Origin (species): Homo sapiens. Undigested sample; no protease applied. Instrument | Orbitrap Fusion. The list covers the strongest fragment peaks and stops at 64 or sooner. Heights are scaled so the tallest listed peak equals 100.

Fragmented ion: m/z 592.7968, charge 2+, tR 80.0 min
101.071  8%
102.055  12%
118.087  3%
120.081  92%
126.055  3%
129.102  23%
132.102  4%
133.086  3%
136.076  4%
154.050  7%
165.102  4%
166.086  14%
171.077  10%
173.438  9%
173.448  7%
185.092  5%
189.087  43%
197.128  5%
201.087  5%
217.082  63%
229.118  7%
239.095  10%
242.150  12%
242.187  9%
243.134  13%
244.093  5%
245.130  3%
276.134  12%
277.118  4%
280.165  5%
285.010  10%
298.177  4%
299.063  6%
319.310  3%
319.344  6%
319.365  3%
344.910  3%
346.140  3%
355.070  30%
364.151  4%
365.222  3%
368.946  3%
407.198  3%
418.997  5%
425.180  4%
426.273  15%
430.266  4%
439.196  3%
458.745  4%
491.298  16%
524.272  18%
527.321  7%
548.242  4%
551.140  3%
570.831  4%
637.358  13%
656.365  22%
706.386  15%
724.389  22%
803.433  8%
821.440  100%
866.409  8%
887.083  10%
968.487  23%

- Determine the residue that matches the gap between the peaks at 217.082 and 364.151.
  The distance between the peaks is 147.069, which fits the residue mass of phenylalanine (F), 147.068.

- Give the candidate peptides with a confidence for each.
  SEFPSIKTEF (almost certain)

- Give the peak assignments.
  {"imm E": 102.055, "imm F": 120.081, "y1+": 166.086, "int PS": 185.092, "a2+": 189.087, "b2+": 217.082, "int IK": 242.187, "int FP": 245.130, "y2-H2O+": 277.118, "int PSI-H2O": 280.165, "int PSI": 298.177, "b3-H2O+": 346.140, "b3+": 364.151, "int PSIK": 426.273, "int SIKT": 430.266, "y4+": 524.272, "int PSIKT": 527.321, "y5+": 637.358, "int PSIKTE": 656.365, "y6+": 724.389, "y7-H2O+": 803.433, "y7+": 821.440}

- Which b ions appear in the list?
  b2 and b3.

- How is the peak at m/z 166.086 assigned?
  That peak, m/z 166.086, is y1+: the last residue (F), charge 1+.